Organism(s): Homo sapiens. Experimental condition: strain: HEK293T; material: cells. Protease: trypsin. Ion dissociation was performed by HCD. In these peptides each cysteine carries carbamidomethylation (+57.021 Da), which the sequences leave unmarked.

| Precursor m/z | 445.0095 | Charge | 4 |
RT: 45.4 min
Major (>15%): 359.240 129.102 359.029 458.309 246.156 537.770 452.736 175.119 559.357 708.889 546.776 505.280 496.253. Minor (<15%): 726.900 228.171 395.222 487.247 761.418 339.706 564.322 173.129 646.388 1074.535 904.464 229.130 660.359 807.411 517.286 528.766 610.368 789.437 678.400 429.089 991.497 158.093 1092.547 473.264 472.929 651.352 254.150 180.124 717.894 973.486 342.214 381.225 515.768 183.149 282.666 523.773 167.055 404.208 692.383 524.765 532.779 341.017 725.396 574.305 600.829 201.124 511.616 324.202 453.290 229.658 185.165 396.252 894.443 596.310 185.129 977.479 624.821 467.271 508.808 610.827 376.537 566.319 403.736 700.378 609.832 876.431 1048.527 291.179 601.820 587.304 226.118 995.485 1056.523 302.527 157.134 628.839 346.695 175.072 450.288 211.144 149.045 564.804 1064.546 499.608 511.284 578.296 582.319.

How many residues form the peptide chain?
A total of 16 residues.

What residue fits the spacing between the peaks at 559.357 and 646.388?
The gap comes to 87.031. The residue that fits is serine (S), residue mass 87.032.

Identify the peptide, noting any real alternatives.
VKPPVRNPQN[+0.9840]STVLAR 0.95

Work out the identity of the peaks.
359.240 y3+, 458.309 y4+, 246.156 y2+, 175.119 y1+, 559.357 y5+, 726.900 y13++, 228.171 b2+, 761.418 y7+, 564.322 PPVRN internal, 646.388 y6+, 229.130 y2-NH3+, 660.359 b12++, 517.286 y14+++, 158.093 y1-NH3+, 651.352 b12-H2O++, 180.124 y3++, 717.894 y13-H2O++, 342.214 y3-NH3+, 692.383 PVRNPQ internal, 600.829 b11-H2O++, 229.658 y4++, 396.252 b7++, 467.271 PVRN internal, 508.808 b9++, 566.319 b10++, 609.832 b11++, 628.839 y11++, 211.144 b2-NH3+

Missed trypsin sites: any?
1, after R6.

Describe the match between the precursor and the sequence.
Computed m/z 445.0074, giving +4.7 ppm error.